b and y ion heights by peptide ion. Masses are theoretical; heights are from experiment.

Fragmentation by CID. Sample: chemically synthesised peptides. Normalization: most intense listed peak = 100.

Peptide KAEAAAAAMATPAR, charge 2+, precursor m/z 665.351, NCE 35
1201.60, 43 (y13)
1155.58, 17 (b13)
1130.56, 40 (y12)
1001.52, 40 (y11)
987.49, 30 (b11)
930.48, 64 (y10)
886.45, 32 (b10)
859.45, 100 (y9)
815.41, 30 (b9)
788.41, 98 (y8)
717.37, 83 (y7)
684.37, 28 (b8)
646.33, 66 (y6)
613.33, 53 (b7)
601.30, 43 (y13++)
578.29, 4 (b13++)
565.78, 6 (y12++)
542.29, 45 (b6)
515.29, 43 (y5)
501.26, 4 (y11++)
494.25, 6 (b11++)
471.26, 32 (b5)
465.74, 6 (y10++)
444.26, 38 (y4)
443.73, 8 (b10++)
430.23, 2 (y9++)
408.21, 4 (b9++)
400.22, 17 (b4)
359.19, 2 (y7++)
343.21, 34 (y3)
342.69, 6 (b8++)
329.18, 11 (b3)
200.14, 4 (b2)

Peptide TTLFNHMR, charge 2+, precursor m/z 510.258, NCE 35
918.46, 1 (y7)
845.40, 6 (b7)
817.41, 44 (y6)
714.36, 8 (b6)
704.33, 74 (y5)
577.30, 1 (b5)
557.26, 42 (y4)
463.26, 2 (b4)
459.73, 24 (y7++)
443.22, 18 (y3)
409.21, 100 (y6++)
352.67, 7 (y5++)
316.19, 4 (b3)
306.16, 14 (y2)
279.13, 2 (y4++)
203.10, 9 (b2)
175.12, 10 (y1)

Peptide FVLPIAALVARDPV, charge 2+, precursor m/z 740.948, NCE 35
1266.76, 100 (b12)
1151.73, 93 (b11)
1121.67, 38 (y11)
1024.61, 7 (y10)
995.63, 72 (b10)
924.59, 62 (b9)
911.53, 17 (y9)
840.49, 17 (y8)
825.52, 62 (b8)
769.46, 38 (y7)
712.44, 66 (b7)
682.41, 66 (b13++)
667.41, 24 (y13++)
656.37, 69 (y6)
641.40, 31 (b6)
633.88, 28 (b12++)
617.88, 10 (y12++)
576.37, 10 (b11++)
570.36, 14 (b5)
561.34, 38 (y11++)
557.30, 83 (y5)
512.81, 7 (y10++)
486.27, 72 (y4)
457.28, 14 (b4)
456.27, 10 (y9++)
360.23, 100 (b3)
330.17, 31 (y3)
215.14, 10 (y2)

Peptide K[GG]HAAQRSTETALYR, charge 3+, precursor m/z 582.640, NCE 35
940.47, 3 (y8)
853.44, 2 (y7)
786.40, 3 (b13++)
752.39, 37 (y6)
704.87, 6 (b12++)
683.86, 100 (y12++)
650.34, 1 (b5)
648.34, 23 (y11++)
623.35, 7 (y5)
612.81, 5 (b10++)
562.28, 4 (b9++)
548.79, 4 (y9++)
522.30, 4 (y4)
497.76, 2 (b8++)
451.24, 5 (b3)
447.24, 1 (b7++)
403.72, 2 (b6++)
380.20, 14 (b2)

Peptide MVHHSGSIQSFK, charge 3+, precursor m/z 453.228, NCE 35
990.50, 3 (y9)
853.44, 6 (y8)
766.41, 4 (y7)
736.32, 3 (b7)
709.39, 4 (y6)
622.36, 4 (y5)
613.82, 44 (y11++)
606.28, 3 (b11++)
592.27, 1 (b5)
564.28, 100 (y10++)
532.75, 3 (b10++)
509.27, 10 (y4)
505.23, 4 (b4)
495.75, 11 (y9++)
489.23, 2 (b9++)
427.22, 3 (y8++)
425.21, 5 (b8++)
381.21, 6 (y3)
368.18, 11 (b3)
325.15, 3 (b6++)
311.68, 1 (y5++)
296.64, 2 (b5++)
294.18, 1 (y2)
253.12, 1 (b4++)
231.12, 8 (b2)
147.11, 1 (y1)

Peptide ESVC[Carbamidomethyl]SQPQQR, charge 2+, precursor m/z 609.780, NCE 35
1089.51, 2 (y9)
1044.44, 4 (b9)
916.38, 2 (b8)
903.41, 15 (y7)
788.32, 2 (b7)
743.38, 18 (y6)
691.27, 11 (b6)
656.35, 15 (y5)
563.21, 3 (b5)
545.26, 12 (y9++)
528.29, 100 (y4)
501.74, 17 (y8++)
476.18, 3 (b4)
452.21, 11 (y7++)
431.24, 4 (y3)
316.15, 2 (b3)
303.18, 3 (y2)
175.12, 1 (y1)

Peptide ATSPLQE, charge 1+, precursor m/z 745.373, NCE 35
674.34, 2 (y6)
598.32, 32 (b6)
573.29, 36 (y5)
486.26, 100 (y4)
470.26, 5 (b5)
389.20, 1 (y3)
276.12, 9 (y2)

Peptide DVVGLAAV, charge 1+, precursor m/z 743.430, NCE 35
628.40, 2 (y7)
626.35, 100 (b7)
555.31, 39 (b6)
529.33, 9 (y6)
484.28, 15 (b5)
430.27, 4 (y5)
371.19, 2 (b4)

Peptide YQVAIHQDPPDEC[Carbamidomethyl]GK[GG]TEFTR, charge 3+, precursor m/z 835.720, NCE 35
1550.69, 4 (y12)
1393.64, 2 (b12)
1264.60, 3 (b11)
1241.56, 2 (y9)
1171.55, 3 (y19++)
1166.02, 3 (b19++)
1115.50, 3 (b18++)
1112.52, 3 (y8)
1107.52, 10 (y18++)
1057.98, 5 (y17++)
1052.52, 1 (b9)
1041.96, 3 (b17++)
1022.46, 4 (y16++)
977.44, 2 (b16++)
965.92, 14 (y15++)
955.46, 76 (b8)
952.48, 5 (y7)
926.92, 3 (b15++)
897.39, 2 (y14++)
895.46, 2 (y6)
840.44, 1 (b7)
805.85, 4 (b14++)
775.85, 100 (y12++)
727.32, 6 (y11++)
712.38, 4 (b6)
697.32, 2 (b12++)
678.80, 2 (y10++)
653.33, 8 (y5)
621.28, 9 (y9++)
575.32, 4 (b5)
556.76, 3 (y8++)
552.28, 5 (y4)
478.24, 1 (b8++)
476.75, 2 (y7++)
462.23, 2 (b4)
423.24, 4 (y3)
391.20, 2 (b3)
292.13, 2 (b2)
276.17, 1 (y2)

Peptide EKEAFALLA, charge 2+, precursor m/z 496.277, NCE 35
902.50, 3 (b8)
862.50, 1 (y8)
789.41, 35 (b7)
734.41, 4 (y7)
676.33, 6 (b6)
605.29, 9 (b5)
534.33, 8 (y5)
458.22, 8 (b4)
451.75, 100 (b8++)
431.76, 3 (y8++)
395.21, 11 (b7++)
387.19, 20 (b3)
316.22, 13 (y3)
258.14, 2 (b2)
203.14, 25 (y2)

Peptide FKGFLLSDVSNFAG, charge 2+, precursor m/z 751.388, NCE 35
1355.70, 8 (b12)
1226.61, 12 (y12)
1208.63, 31 (b11)
1169.58, 2 (y11)
1094.59, 22 (b10)
1022.52, 13 (y10)
1007.56, 63 (b9)
909.43, 36 (y9)
908.49, 30 (b8)
796.35, 35 (y8)
793.46, 30 (b7)
713.87, 100 (b13++)
709.32, 10 (y7)
706.43, 99 (b6)
678.35, 73 (b12++)
677.85, 6 (y13++)
604.82, 11 (b11++)
594.29, 17 (y6)
593.34, 34 (b5)
547.80, 1 (b10++)
495.22, 13 (y5)
480.26, 9 (b4)
408.19, 3 (y4)
333.19, 6 (b3)
294.14, 8 (y3)
276.17, 7 (b2)

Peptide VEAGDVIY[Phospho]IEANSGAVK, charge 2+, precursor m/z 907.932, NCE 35
1668.75, 9 (b16)
1586.75, 4 (y15)
1569.68, 4 (b15)
1515.71, 7 (y14)
1498.65, 1 (b14)
1458.69, 7 (y13)
1441.62, 7 (b13)
1354.59, 9 (b12)
1343.66, 22 (y12)
1244.59, 83 (y11)
1240.55, 14 (b11)
1169.51, 17 (b10)
1131.51, 100 (y10)
1040.47, 20 (b9)
927.39, 15 (b8)
888.48, 44 (y9)
858.40, 7 (y16++)
793.88, 14 (y15++)
775.39, 43 (y8)
758.36, 12 (y14++)
729.85, 2 (y13++)
684.36, 25 (b7)
672.33, 5 (y12++)
646.35, 36 (y7)
622.80, 3 (y11++)
575.31, 19 (y6)
571.27, 23 (b6)
566.26, 2 (y10++)
472.20, 14 (b5)
461.27, 14 (y5)
374.24, 7 (y4)
357.18, 3 (b4)
300.16, 2 (b3)

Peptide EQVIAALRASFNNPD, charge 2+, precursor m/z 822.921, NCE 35
1414.74, 87 (b13)
1387.73, 5 (y13)
1300.70, 34 (b12)
1288.66, 21 (y12)
1186.66, 53 (b11)
1175.58, 42 (y11)
1104.54, 29 (y10)
1039.59, 100 (b10)
1033.51, 32 (y9)
952.56, 58 (b9)
920.42, 50 (y8)
881.52, 50 (b8)
764.32, 61 (y7)
758.40, 18 (y14++)
756.40, 24 (b14++)
725.42, 26 (b7)
707.88, 34 (b13++)
694.37, 16 (y13++)
693.28, 42 (y6)
650.85, 42 (b12++)
644.84, 5 (y12++)
612.34, 13 (b6)
606.25, 47 (y5)
593.83, 26 (b11++)
588.29, 8 (y11++)
552.78, 5 (y10++)
541.30, 8 (b5)
476.78, 3 (b9++)
470.26, 8 (b4)
459.18, 18 (y4)
357.18, 11 (b3)
345.14, 16 (y3)
231.10, 8 (y2)

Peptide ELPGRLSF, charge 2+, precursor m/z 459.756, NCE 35
753.43, 6 (b7)
676.38, 22 (y6)
579.32, 2 (y5)
377.22, 11 (b7++)
366.20, 1 (y3)
338.69, 100 (y6++)
277.16, 1 (b5++)
253.12, 3 (y2)
243.13, 6 (b2)
166.09, 11 (y1)